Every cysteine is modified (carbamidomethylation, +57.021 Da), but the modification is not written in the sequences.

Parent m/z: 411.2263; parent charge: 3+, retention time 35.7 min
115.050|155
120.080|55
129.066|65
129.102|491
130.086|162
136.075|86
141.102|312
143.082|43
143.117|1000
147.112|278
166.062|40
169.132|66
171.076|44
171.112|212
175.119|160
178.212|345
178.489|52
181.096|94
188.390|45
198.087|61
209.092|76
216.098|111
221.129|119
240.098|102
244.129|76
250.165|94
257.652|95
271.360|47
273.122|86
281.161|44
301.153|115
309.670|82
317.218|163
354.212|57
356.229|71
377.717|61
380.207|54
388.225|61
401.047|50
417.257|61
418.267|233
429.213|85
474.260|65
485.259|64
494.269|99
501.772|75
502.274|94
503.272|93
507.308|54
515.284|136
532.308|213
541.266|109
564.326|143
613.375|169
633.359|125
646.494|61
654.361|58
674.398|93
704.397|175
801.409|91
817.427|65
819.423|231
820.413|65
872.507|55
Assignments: 147.112: y1 +K, 317.218: y3 +GI, 418.267: y4 +T, 532.308: y5 +N, 633.359: y6 +T, 704.397: y7 +A, 819.423: y8 +D, 171.112: b2 +AV, 129.102: y1-H2O, 130.086: y1-NH3, 515.284: y5-NH3, 257.652: y5-H2O++, 801.409: y8-H2O, 143.117: a2, 273.122: internal NTG
ID: AVK[+114.0429]DATNTGIK 0.99
Mass error: +0.2 ppm
Explained intensity: 46%
Bonds covered: 8 of 10
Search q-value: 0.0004
Protein's organism: Homo sapiens
Measured neutral mass: 1230.657 Da
Stretches of unproven order: A1-V2, G9-I10

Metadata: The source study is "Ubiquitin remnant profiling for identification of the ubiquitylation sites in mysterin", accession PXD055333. The sample was prepared from Homo sapiens. Conditions of this sample: strain: HEK293T; material: cells; genotype: mysterin RING finger mutant (H4014N) overexpression; extract: K-ε-GG ubiquitin remnant peptide enrichment. Digestion enzyme: trypsin. MS2 spectra: HCD, acquired on Orbitrap Fusion Lumos.